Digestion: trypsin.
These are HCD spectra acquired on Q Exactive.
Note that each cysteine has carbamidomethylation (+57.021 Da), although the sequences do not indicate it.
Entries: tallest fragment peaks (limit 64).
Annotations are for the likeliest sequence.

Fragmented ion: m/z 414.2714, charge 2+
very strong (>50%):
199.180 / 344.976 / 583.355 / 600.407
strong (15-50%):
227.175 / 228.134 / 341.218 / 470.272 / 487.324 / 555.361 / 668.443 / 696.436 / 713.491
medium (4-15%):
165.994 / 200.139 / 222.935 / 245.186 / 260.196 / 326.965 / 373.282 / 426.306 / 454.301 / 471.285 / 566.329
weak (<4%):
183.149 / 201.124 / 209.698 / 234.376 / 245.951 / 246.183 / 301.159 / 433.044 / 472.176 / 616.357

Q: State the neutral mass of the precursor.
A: Take the m/z, subtract 1.00728, multiply what remains by 2, and you get 826.528 Da.

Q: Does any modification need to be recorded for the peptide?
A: None to report.

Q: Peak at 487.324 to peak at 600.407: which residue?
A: The gap comes to 113.083. The residue that fits is leucine or isoleucine (L/I), residue mass 113.084.

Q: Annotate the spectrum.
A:
200.139,a2
228.134,b2
246.183,y2
341.218,b3
454.301,int IQIV
487.324,y4
600.407,y5
713.491,y6

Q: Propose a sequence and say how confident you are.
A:
- NIIQIVK (prob. 95%)

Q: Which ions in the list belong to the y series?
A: y2, y4, y5 and y6.